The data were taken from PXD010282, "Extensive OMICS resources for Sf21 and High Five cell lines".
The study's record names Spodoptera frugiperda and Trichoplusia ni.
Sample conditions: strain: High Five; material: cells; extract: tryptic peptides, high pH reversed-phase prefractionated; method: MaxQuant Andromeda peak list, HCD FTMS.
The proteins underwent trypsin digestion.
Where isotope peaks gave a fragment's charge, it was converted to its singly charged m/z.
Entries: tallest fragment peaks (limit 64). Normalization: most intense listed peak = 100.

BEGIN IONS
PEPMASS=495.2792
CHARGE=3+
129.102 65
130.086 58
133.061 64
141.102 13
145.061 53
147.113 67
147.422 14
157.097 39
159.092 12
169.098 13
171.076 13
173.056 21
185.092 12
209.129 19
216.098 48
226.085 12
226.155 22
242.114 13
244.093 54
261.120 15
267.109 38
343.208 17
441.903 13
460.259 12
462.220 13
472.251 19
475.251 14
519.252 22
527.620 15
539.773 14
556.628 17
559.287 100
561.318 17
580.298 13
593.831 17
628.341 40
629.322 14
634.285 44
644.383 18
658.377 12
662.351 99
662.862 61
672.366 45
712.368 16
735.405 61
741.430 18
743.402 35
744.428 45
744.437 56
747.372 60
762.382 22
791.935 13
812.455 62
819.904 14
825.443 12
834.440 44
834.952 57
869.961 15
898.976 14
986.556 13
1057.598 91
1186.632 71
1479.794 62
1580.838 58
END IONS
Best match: APPPPPAIAISEAPR (99%)
Elemental formula: C68H110N18O19
Calculated monoisotopic mass: 1482.8195 Da
Source protein: MICAL-like protein 1 isoform X1 (LOC113506105, A0A7E5WV98)
Residues: 566-580
Protein's organism: Trichoplusia ni
Ion assignments: a2 at 141.102 | b2 at 169.098 | y3 at 343.208 | b5 at 460.259 | y4 at 472.251 | y5 at 559.287 | y11 2+ at 561.318 | b7 at 628.341 | y13 2+ at 658.377 | y6 at 672.366 | b8 at 741.430 | y7 at 743.402 | b9 at 812.455